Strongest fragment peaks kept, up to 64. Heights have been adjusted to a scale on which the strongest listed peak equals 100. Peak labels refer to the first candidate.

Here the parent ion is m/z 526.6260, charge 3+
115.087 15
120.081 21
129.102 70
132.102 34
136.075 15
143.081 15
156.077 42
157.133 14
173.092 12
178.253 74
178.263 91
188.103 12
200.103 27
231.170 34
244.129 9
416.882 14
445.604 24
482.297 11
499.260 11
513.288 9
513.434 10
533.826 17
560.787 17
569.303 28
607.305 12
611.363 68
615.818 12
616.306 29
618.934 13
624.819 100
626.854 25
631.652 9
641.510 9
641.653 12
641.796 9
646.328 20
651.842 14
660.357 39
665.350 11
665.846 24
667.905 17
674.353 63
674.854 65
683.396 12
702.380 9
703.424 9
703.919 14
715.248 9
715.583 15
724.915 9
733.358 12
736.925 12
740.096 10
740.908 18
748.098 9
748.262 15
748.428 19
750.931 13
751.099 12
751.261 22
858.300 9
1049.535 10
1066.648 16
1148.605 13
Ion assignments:
mz,ion
132.10,y1 +L
231.17,y2 +V
200.10,b2 +AQ
499.26,b5 +KGN
646.33,b6 +F
733.36,b7 +S
1049.54,b10 +KTS
560.79,b11(2+) +A
624.82,b12(2+) +Q
674.35,b13(2+) +V
615.82,b12-H2O(2+)
616.31,b12-NH3(2+)
665.35,b13-H2O(2+)
665.85,b13-NH3(2+)
120.08,imm F
674.85,b13(2+) 13C
First choice: AQKGNFSKTSAQVVL
Match confidence: almost certain
Chemical formula: C69H116N20O22
Calculated mass: 1576.8573 Da
Backbone bonds with an ion: 9 of 14
Protein match: Cytoskeleton-associated protein 5 (CKAP5, Q14008)
Precursor neutral mass: 1576.856 Da
Residues whose order the peaks leave open: A1-Q2, K3-N5, K8-S10

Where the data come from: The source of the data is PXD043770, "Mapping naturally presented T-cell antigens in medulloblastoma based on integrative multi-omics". Organism of origin: Homo sapiens. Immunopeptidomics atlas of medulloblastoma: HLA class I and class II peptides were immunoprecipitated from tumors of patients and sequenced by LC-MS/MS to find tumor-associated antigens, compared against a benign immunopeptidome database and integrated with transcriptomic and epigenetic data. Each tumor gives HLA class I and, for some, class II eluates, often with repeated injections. Sample details: material: brain tumor tissue; clinical group: medulloblastoma; extract: HLA class II immunoprecipitation (Tü39 and L243). Protease digestion: not performed. Instrument: Orbitrap Fusion Lumos, HCD.